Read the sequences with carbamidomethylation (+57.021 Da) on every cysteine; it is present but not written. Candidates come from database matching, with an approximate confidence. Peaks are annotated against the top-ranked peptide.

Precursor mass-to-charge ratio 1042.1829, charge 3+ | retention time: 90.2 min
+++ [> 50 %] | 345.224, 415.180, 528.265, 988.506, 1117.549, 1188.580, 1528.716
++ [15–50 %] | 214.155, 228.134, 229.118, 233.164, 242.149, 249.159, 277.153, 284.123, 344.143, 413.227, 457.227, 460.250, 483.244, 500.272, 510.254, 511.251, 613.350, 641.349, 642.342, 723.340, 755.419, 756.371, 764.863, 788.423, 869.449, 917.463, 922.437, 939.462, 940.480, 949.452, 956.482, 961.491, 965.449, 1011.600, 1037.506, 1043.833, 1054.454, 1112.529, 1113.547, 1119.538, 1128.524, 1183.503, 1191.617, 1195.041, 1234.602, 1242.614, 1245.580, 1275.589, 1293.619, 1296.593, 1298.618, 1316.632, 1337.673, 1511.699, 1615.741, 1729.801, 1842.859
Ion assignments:
- b5, 528.265
- y14, 1528.716
- y10, 1117.549
- y3, 345.224
- y9, 988.506
- b4, 415.180
- y11, 1188.580
- y7, 788.423
- y16, 1729.801
- y8, 917.463
- y15, 1615.741
- a5, 500.272
- b6, 641.349
- b9, 940.480
- internal-LDD, 344.143
- y14^2, 764.863
- y23^2, 1242.614
- y12-18, 1298.618
- y12, 1316.632
- y4, 460.250
- b5-18, 510.254
- a6, 613.350
- internal-QL-28, 214.155
- y17, 1842.859
- internal-QL, 242.149
- internal-LDDI, 457.227
- internal-LN, 228.134
- y14-17, 1511.699
- internal-LD, 229.118
Assignment: ALDDILPAMLTQLNSPDQAEAENTLDGLR
Assignment confidence: 99%
Modified residues: none; Mass error: -4.0 ppm; Cleavages seen: 16 of 28; Protein's organism: Nasonia vitripennis

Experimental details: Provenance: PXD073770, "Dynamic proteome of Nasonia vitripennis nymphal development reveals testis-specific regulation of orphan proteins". The sample originates from Nasonia vitripennis. Proteomic profiling of heads, legs and testes of Nasonia vitripennis males across four successive pupal stages (white, red-eyed white, bicolor, black nymph), with a focus on testis differentiation. Each tissue and stage was sampled as three independent pools of 64 wasps. Enzyme used for proteolysis: trypsin. Spectra from Q Exactive HF.